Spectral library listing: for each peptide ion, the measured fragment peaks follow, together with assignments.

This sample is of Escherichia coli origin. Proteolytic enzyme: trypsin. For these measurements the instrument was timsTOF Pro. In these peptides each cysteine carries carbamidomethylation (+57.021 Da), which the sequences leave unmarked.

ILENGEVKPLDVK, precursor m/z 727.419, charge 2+
571.346  3 [y5]
656.322  1 [b6]
699.439  2 [y6]
755.394  1 [b7]
798.507  2 [y7]
883.487  1 [b8]
927.548  1 [y8]
984.567  3 [y9]
1081.570  1
1098.614  6 [y10]
1208.649  6 [b11]
1227.655  11 [y11]
1307.720  1 [b12]
1340.743  6 [y12]
1436.806  5
1453.828  100 [parent]
Assignment confidence: 0.99

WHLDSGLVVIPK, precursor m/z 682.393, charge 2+
324.145  3 [b2]
437.225  1 [b3]
589.353  6 [y11++]
664.879  2
809.391  2 [b7]
812.522  2 [y8]
908.462  6 [b8]
927.544  6 [y9]
1007.529  7 [b9]
1040.629  13 [y10]
1120.610  5 [b10]
1346.758  11
1363.294  1
1363.775  100 [parent]
Assignment confidence: 0.99